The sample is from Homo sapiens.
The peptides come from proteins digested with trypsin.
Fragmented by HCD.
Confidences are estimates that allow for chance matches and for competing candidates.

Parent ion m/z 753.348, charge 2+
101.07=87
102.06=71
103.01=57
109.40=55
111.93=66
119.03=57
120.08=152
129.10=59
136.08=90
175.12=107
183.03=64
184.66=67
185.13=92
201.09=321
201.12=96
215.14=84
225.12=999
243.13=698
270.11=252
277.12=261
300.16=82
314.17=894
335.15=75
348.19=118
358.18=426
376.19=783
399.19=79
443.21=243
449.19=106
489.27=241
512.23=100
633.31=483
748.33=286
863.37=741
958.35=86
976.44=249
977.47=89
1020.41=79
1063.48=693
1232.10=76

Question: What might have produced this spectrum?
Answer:
1) [Acetyl]-SLAESIDDALNC[Carbamidomethyl]R 99%

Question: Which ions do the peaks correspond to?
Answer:
175.12,y1
335.15,y2
449.19,y3
633.31,y5
748.33,y6
863.37,y7
976.44,y8
1063.48,y9
243.13,b2
314.17,b3
443.21,b4
225.12,b2-H2O
512.23,b5-H2O
102.06,a1
215.14,a2
185.13,int LA
201.09,int AE
201.12,int SI
300.16,int DAL